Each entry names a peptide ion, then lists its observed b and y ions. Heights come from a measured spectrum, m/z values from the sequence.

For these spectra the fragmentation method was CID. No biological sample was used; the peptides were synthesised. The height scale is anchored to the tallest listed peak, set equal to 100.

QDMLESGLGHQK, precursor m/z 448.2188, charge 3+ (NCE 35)
[138.089, 1] y2^2
[147.113, 2] y1
[206.619, 1] y3^2
[235.130, 5] y4^2
[244.093, 3] b2
[275.171, 10] y2
[291.672, 6] y5^2
[320.182, 13] y6^2
[363.698, 100] y7^2
[375.133, 2] b3
[412.230, 5] y3
[428.220, 75] y8^2
[469.252, 27] y4
[484.762, 69] y9^2
[488.217, 1] b4
[534.743, 5] b10^2
[550.282, 23] y10^2
[582.336, 6] y5
[598.772, 28] b11^2
[607.795, 12] y11^2
[617.260, 3] b5
[639.357, 6] y6
[704.292, 1] b6
[726.389, 9] y7
[761.313, 2] b7
[855.432, 1] y8
[874.398, 1] b8
[931.419, 1] b9
[968.516, 1] y9
[1068.478, 1] b10

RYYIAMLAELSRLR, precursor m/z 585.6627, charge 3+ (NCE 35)
[175.119, 9] y1
[222.656, 1] y3^2
[242.121, 1] b3^2
[266.172, 2] y4^2
[288.203, 10] y2
[298.663, 2] b4^2
[320.172, 2] b2
[322.714, 42] y5^2
[334.182, 2] b5^2
[387.235, 7] y6^2
[399.702, 5] b6^2
[422.754, 17] y7^2
[444.304, 3] y3
[456.244, 14] b7^2
[479.296, 12] y8^2
[483.235, 9] b3
[491.763, 5] b8^2
[531.336, 17] y4
[544.816, 5] y9^2
[580.334, 38] y10^2
[596.319, 9] b4
[636.876, 15] y11^2
[644.420, 14] y5
[656.342, 2] b11^2
[667.356, 51] b5
[718.408, 50] y12^2
[734.392, 100] b12^2
[773.463, 10] y6
[790.935, 61] b13^2
[798.397, 73] b6
[799.940, 91] y13^2
[844.500, 13] y7
[911.481, 24] b7
[957.584, 4] y8
[982.518, 14] b8
[1088.625, 1] y9
[1111.560, 24] b9
[1159.662, 1] y10
[1224.645, 2] b10
[1272.746, 1] y11
[1311.677, 2] b11

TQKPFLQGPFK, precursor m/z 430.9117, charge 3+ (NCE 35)
[147.113, 4] y1
[147.594, 4] y2^2
[196.121, 1] y3^2
[224.631, 3] y4^2
[228.134, 1] b4^2
[230.114, 28] b2
[288.661, 7] y5^2
[294.181, 3] y2
[345.203, 7] y6^2
[358.208, 22] b3
[358.211, 22] b6^2
[391.234, 18] y3
[418.737, 2] y7^2
[422.240, 22] b7^2
[448.255, 67] y4
[450.751, 4] b8^2
[455.261, 1] b4
[467.263, 7] y8^2
[499.277, 7] b9^2
[531.311, 100] y9^2
[572.811, 12] b10^2
[576.314, 41] y5
[595.340, 21] y10^2
[602.330, 8] b5
[689.398, 5] y6
[715.414, 7] b6
[836.466, 1] y7
[843.472, 1] b7
[900.494, 1] b8
[933.519, 6] y8
[997.547, 1] b9

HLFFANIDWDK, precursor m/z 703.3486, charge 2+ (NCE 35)
[251.150, 28] b2
[262.140, 2] y2
[398.219, 7] b3
[431.209, 1] y7^2
[448.219, 13] y3
[479.743, 1] b8^2
[504.743, 1] y8^2
[545.287, 5] b4
[563.246, 6] y4
[572.782, 1] b9^2
[616.324, 4] b5
[630.296, 1] b10^2
[634.819, 1] y10^2
[676.330, 3] y5
[730.367, 2] b6
[790.373, 7] y6
[843.451, 6] b7
[861.410, 13] y7
[958.478, 19] b8
[1008.479, 33] y8
[1144.557, 4] b9
[1155.547, 100] y9
[1259.584, 8] b10
[1268.631, 13] y10

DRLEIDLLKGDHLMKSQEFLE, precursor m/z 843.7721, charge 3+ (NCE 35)
[261.145, 4] y2
[272.135, 1] b2
[314.177, 1] b5^2
[385.219, 3] b3
[408.213, 2] y3
[428.232, 1] b7^2
[506.244, 2] y8^2
[514.262, 8] b4
[537.255, 1] y4
[577.332, 5] b10^2
[627.346, 10] b5
[631.316, 9] y10^2
[634.846, 22] b11^2
[665.314, 8] y5
[703.375, 25] b12^2
[717.340, 13] y12^2
[742.373, 46] b6
[752.346, 13] y6
[759.917, 53] b13^2
[781.388, 15] y13^2
[825.438, 100] b14^2
[837.930, 1] y14^2
[855.457, 12] b7
[880.441, 11] y7
[889.485, 31] b15^2
[894.472, 19] y15^2
[933.001, 8] b16^2
[968.541, 25] b8
[997.030, 9] b17^2
[1008.527, 13] y17^2
[1011.482, 19] y8
[1061.552, 31] b18^2
[1073.048, 9] y18^2
[1096.636, 15] b9
[1124.566, 11] y9
[1129.590, 6] y19^2
[1135.086, 15] b19^2
[1153.658, 3] b10
[1191.628, 9] b20^2
[1207.641, 1] y20^2
[1261.625, 10] y10
[1268.684, 10] b11
[1376.651, 3] y11
[1405.743, 1] b12
[1433.673, 6] y12
[1518.828, 1] b13
[1649.868, 1] b14

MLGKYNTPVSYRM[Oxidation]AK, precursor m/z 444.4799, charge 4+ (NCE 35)
[147.113, 1] y1
[174.434, 1] y4^3
[183.096, 1] y3^2
[215.628, 1] b4^2
[218.150, 1] y2
[228.788, 1] y5^3
[245.132, 5] b2
[261.147, 1] y4^2
[297.159, 1] b5^2
[302.153, 1] b3
[323.173, 1] y8^3
[354.181, 1] b6^2
[356.855, 1] y9^3
[386.195, 1] y6^2
[404.705, 1] b7^2
[430.248, 1] b4
[435.729, 7] y7^2
[449.224, 1] y11^3
[453.231, 1] b8^2
[470.911, 1] b12^3
[484.255, 5] y8^2
[491.922, 1] y12^3
[502.765, 1] b9^2
[510.929, 100] y13^3
[519.923, 1] b13^3
[534.779, 1] y9^2
[543.602, 1] b14^3
[546.281, 1] b10^2
[548.624, 89] y14^3
[591.800, 1] y10^2
[593.312, 1] b5
[673.332, 5] y11^2
[684.350, 1] y5
[707.354, 1] b6
[765.890, 1] y13^2
[771.382, 1] y6
[779.381, 1] b13^2
[808.402, 1] b7
[967.503, 1] y8

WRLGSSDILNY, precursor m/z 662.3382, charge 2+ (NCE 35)
[296.124, 24] y2
[343.188, 6] b2
[344.182, 1] b6^2
[401.696, 1] b7^2
[409.208, 11] y3
[456.272, 2] b3
[458.238, 3] b8^2
[513.293, 4] b4
[514.780, 16] b9^2
[522.292, 5] y4
[569.299, 1] y10^2
[571.801, 100] b10^2
[600.325, 3] b5
[637.319, 2] y5
[687.357, 3] b6
[724.351, 1] y6
[802.384, 8] b7
[811.383, 1] y7
[868.405, 1] y8
[915.468, 31] b8
[981.489, 7] y9
[1028.552, 55] b9
[1137.590, 1] y10
[1142.595, 11] b10